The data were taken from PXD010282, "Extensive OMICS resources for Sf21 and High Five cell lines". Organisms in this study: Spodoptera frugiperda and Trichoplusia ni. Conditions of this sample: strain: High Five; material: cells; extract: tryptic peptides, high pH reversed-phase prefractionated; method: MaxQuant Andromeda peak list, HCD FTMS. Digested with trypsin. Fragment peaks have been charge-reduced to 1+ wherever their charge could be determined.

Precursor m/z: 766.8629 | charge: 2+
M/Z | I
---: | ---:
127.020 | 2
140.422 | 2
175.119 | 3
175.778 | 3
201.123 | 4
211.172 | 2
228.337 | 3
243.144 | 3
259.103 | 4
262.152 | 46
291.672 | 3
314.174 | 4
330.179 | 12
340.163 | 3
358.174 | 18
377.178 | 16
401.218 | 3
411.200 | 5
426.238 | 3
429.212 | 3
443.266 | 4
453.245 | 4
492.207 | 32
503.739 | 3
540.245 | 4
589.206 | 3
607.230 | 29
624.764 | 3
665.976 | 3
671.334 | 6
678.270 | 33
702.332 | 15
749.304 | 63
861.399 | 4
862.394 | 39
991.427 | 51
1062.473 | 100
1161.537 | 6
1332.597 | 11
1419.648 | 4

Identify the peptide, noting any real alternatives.
LSGGGVAELAAN[Deamidated]DDSR, confident, 99%

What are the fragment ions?
175.12 = y1, 201.12 = b2, 259.10 = SGGG internal, 262.15 = y2, 377.18 = y3, 453.25 = b6-H2O, 492.21 = y4, 607.23 = y5, 671.33 = b8, 678.27 = y6, 749.30 = y7, 862.39 = y8, 991.43 = y9, 1062.47 = y10, 1161.54 = y11, 1332.60 = y14, 1419.65 = y15

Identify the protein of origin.
Vacuole membrane protein 1 isoform X1 (LOC118274954, A0A9R0EYS4, Spodoptera frugiperda), residues 279 to 294; number of other genes with the same peptide: 2.

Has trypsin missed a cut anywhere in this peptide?
Missed sites: 0.

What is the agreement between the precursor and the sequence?
Error in ppm: -0.1 (calculated m/z 766.8630).